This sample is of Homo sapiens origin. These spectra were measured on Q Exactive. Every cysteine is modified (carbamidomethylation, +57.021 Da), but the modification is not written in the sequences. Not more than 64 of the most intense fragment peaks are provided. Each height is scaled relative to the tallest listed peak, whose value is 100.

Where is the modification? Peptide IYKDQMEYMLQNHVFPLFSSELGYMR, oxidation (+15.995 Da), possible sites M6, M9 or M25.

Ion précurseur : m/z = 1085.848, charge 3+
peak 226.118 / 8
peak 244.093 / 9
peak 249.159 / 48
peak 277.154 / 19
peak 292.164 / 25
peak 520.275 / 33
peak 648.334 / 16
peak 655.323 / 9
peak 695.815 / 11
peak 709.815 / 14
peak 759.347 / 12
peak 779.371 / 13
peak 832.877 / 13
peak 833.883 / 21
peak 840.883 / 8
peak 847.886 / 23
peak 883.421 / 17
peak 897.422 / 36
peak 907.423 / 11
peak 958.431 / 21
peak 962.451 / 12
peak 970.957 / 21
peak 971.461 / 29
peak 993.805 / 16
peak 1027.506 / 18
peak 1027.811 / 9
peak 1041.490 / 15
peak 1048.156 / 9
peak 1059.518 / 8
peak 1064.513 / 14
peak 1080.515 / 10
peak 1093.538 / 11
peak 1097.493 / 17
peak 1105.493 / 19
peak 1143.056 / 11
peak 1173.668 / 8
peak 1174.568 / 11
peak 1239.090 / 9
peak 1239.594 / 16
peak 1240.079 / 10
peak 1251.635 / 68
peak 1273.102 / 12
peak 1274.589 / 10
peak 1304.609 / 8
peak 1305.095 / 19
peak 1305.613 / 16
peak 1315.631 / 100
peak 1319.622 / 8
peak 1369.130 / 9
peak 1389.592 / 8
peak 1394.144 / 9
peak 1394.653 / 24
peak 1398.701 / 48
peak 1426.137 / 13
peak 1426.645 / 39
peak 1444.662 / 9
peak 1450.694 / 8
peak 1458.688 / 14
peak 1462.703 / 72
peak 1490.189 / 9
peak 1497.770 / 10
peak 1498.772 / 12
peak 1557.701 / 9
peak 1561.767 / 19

b14^2 at 897.422, b10 at 1315.631 and y12 at 1462.703 can be matched with the modification on M25, but not with it on M9. M25 fits b14^2 at 897.422, b10 at 1315.631 and y12 at 1462.703; the alternative, M6, fails to. Localized to M25: IYKDQMEYMLQNHVFPLFSSELGYM[Oxidation]R.

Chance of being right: 99%
Ion assignments: 244.093 -> int DQ, 249.159 -> a2, 277.154 -> b2, 292.164 -> int YK, 520.275 -> b4, 648.334 -> b5, 655.323 -> y5, 779.371 -> b6, 847.886 -> b13^2, 897.422 -> b14^2, 958.431 -> y8, 962.451 -> b15-NH3^2, 970.957 -> b15^2, 971.461 -> b15^2 M+1, 993.805 -> y24^3, 1027.506 -> y17^2, 1041.490 -> y9-CH4SO, 1048.156 -> y25^3, 1064.513 -> precursor-CH4SO^3, 1105.493 -> y9, 1174.568 -> y19^2, 1239.090 -> y20^2, 1239.594 -> y20^2 M+1, 1240.079 -> y20^2 M+2, 1251.635 -> y11-CH4SO, 1304.609 -> y21^2, 1305.095 -> y21^2 M+1, 1305.613 -> y21^2 M+2, 1315.631 -> b10, 1394.144 -> y23-CH4SO^2, 1394.653 -> y23-CH4SO^2 M+1, 1398.701 -> y12-CH4SO, 1426.137 -> y23^2, 1426.645 -> b11-NH3, 1458.688 -> b24-H2O^2, 1462.703 -> y12, 1490.189 -> y24^2, 1497.770 -> y13-CH4SO, 1498.772 -> y13-CH4SO M+1, 1557.701 -> b12, 1561.767 -> y13